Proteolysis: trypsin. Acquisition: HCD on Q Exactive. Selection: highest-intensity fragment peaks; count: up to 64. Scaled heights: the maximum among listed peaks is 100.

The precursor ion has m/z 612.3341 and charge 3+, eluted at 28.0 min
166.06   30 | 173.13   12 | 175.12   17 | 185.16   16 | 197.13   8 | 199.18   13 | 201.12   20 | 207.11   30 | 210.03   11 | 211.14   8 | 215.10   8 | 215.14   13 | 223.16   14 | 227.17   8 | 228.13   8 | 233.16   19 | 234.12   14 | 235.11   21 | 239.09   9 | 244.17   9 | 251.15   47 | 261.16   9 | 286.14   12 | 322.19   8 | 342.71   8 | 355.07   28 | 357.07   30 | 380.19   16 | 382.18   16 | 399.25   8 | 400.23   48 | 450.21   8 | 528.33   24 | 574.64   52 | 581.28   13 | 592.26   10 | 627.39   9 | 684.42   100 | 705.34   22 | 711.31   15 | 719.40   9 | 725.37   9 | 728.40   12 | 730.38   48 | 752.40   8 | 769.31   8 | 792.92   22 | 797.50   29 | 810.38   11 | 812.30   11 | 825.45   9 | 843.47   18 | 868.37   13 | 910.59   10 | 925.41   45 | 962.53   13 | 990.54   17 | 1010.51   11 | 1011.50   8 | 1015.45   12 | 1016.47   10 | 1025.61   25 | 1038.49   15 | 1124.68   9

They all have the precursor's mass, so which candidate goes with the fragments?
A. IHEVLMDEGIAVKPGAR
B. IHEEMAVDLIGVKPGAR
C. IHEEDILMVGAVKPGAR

Choice B, IHEEMAVDLIGVKPGAR. Totals of matched b and y ions: 8 for A, 19 for B and 8 for C.

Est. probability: 0.85
Other possibilities: IHEEMAVDLLGVKPGAR (0.15)
Assignments (top candidate): y1 at 175.12, int. LI-CO at 199.18, int. VD at 215.10, a2 at 223.16, int. LI at 227.17, b2 at 251.15, int. AVD at 286.14, y7^2 at 342.71, b3 at 380.19, y8^2 at 399.25, y4 at 400.23, y5 at 528.33, y16^3 at 574.64, y6 at 627.39, y7 at 684.42, b6 at 711.31, y14-H2O^2 at 719.40, y14^2 at 728.40, y15^2 at 792.92, y8 at 797.50, b7 at 810.38, y9 at 910.59, b8 at 925.41, y10 at 1025.61, b9 at 1038.49, y11 at 1124.68